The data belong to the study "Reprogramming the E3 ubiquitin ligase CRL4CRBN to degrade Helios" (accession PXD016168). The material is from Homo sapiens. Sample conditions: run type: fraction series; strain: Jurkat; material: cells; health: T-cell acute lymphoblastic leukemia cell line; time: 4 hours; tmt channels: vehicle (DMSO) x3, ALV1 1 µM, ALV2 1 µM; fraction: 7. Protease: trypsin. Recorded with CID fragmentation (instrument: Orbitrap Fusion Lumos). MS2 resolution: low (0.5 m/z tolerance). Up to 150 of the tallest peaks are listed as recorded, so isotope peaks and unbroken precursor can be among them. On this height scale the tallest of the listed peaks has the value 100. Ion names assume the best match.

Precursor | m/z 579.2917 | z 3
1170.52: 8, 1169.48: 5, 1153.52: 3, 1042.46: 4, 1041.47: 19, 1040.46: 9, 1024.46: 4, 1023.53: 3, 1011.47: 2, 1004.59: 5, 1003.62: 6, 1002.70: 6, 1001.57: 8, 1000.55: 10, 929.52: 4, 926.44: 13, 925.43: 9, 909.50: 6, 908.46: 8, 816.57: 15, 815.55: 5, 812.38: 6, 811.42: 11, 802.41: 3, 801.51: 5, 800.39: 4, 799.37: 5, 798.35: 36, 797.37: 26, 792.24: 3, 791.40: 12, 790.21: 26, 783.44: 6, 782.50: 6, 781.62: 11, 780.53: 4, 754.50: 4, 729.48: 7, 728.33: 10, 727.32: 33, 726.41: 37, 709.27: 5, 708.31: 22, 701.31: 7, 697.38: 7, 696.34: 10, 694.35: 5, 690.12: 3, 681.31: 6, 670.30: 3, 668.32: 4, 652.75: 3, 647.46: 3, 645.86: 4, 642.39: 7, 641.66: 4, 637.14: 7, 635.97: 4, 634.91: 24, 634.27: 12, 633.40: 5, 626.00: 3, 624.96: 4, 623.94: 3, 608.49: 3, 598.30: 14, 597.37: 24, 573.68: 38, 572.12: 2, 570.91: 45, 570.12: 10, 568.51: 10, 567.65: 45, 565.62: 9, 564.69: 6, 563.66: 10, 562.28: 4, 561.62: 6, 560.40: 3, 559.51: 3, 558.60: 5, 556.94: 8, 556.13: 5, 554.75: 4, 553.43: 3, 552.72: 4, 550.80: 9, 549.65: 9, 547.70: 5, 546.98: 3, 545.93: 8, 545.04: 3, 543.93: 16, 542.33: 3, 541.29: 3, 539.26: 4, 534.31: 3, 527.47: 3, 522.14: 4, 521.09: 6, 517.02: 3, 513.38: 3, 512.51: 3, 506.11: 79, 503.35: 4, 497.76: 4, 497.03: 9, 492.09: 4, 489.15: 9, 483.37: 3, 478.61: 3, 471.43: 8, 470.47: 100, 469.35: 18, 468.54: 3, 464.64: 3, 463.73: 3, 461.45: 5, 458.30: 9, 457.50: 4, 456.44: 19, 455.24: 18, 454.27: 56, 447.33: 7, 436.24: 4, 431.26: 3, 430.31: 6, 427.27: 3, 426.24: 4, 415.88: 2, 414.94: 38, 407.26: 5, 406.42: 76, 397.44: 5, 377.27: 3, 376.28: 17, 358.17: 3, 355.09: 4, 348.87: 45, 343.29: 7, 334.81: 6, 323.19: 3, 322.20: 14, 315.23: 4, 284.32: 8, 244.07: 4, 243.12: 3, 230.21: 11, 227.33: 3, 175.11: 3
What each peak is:
175.11: y1 +R
322.20: y2 +F
469.35: y3 +F
597.37: y4 +Q
726.41: y5 +E
797.37: y6 +A
925.43: y7 +Q
1040.46: y8 +D
1169.48: y9 +E
454.27: b2 +[TMT6plex]-SH
696.34: b4 +IE
348.87: b4++
811.42: b5 +D
406.42: b5++
470.47: b6++ +Q
506.11: b7++ +A
634.27: b9++ +EQ
781.62: b11++ +FF
497.03: b7-H2O++
708.31: b10++ or y5-H2O
573.68: p-H2O+++
455.24: b2 iso1
812.38: b5 iso1
Assignment: [TMT6plex]-SHIEDQAEQFFR, very strong, 99%
Molecular formula: C74[13C]4H115N20[15N]O24 | Explained intensity: 41% | Bonds covered: 10 of 11 | Protein's organism: Homo sapiens | Observed mass: 1734.853 Da